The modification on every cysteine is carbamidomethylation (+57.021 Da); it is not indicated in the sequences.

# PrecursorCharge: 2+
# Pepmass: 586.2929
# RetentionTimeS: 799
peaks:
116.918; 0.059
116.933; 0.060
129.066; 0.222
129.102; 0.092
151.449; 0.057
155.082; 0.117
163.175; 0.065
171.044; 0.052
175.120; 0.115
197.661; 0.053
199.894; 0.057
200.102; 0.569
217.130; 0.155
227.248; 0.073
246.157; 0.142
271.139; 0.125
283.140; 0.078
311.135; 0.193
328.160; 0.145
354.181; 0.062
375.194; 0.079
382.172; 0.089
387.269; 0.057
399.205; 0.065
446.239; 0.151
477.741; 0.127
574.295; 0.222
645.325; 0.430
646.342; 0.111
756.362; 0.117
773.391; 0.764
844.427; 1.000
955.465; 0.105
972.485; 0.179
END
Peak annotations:
b2 129.066
y1 175.120
b3 200.102
y2 246.157
internal AAQ 271.139
b4-NH3 311.135
b4 328.160
y3 375.194
b5-NH3 382.172
b5 399.205
y4 446.239
y9-H2O²⁺ 477.741
y5 574.295
y6 645.325
y7-NH3 756.362
y7 773.391
y8 844.427
y9-NH3 955.465
y9 972.485
Top hit: GAAQAQAQAEAR
Estimated confidence: secure
Calculated mass: 1170.5741 Da
Mass error: -2.5 ppm
Explained intensity: 81%
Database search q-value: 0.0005
Protein match: Neurofilament heavy polypeptide (Nefh, P19246)
Location: 247-258
Precursor neutral mass: 1170.571 Da

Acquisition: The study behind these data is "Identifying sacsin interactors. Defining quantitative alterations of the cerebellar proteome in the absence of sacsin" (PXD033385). The study's record names Homo sapiens and Mus musculus. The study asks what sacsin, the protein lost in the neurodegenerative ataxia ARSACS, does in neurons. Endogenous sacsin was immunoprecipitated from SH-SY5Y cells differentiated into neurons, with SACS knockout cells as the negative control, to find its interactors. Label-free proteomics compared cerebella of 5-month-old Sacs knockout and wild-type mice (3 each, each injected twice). Conditions of this sample: strain: C57BL/6; material: cerebellum; genotype: wild type; extract: whole tissue lysate (8 M urea); method: Orbitrap Exploris 480. Digested with trypsin. For these spectra the fragmentation method was HCD.